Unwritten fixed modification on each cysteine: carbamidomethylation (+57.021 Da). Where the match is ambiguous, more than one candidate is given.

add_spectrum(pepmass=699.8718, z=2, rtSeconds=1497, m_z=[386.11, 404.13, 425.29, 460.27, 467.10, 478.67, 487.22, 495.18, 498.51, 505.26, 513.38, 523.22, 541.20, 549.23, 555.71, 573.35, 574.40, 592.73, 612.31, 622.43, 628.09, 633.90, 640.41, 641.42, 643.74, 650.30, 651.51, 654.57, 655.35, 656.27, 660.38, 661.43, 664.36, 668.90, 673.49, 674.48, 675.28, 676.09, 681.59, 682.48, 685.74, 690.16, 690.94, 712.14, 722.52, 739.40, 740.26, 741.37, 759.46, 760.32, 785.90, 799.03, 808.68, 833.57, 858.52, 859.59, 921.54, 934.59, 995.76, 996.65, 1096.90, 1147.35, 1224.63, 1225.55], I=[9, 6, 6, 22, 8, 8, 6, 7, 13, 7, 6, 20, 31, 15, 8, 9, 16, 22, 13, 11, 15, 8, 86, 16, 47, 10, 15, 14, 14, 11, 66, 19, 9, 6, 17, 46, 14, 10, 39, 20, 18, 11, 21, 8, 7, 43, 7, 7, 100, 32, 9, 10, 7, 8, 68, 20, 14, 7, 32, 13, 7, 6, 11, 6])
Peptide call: SGASTHVVSIGVER
Probability correct: 99%
Elemental formula: C58H99N19O21
Monoisotopic mass: 1397.7263 Da
Precursor error: +2.0 ppm
Precursor neutral mass: 1397.729 Da
Annotated peaks: 386.11 is b5-H2O; 404.13 is b5; 460.27 is y4; 498.51 is y9 2+; 513.38 is a6; 523.22 is b6-H2O; 541.20 is b6; 573.35 is y5; 612.31 is a7; 628.09 is y12 2+; 640.41 is b7; 641.42 is b7 isotope; 660.38 is y6; 661.43 is y6 isotope; 690.94 is precursor-H2O 2+; 739.40 is b8; 740.26 is b8 isotope; 741.37 is y7-H2O; 759.46 is y7; 760.32 is y7 isotope; 858.52 is y8; 859.59 is y8 isotope; 921.54 is b10-H2O; 995.76 is y9; 996.65 is y9 isotope; 1224.63 is b13; 1225.55 is b13 isotope

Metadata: Sample source (organism): Cutibacterium granulosum DSM 20700. The digest was prepared with trypsin. Spectra from Orbitrap Fusion Lumos, fragmentation method CID. Fragment m/z values are accurate only to about 0.5.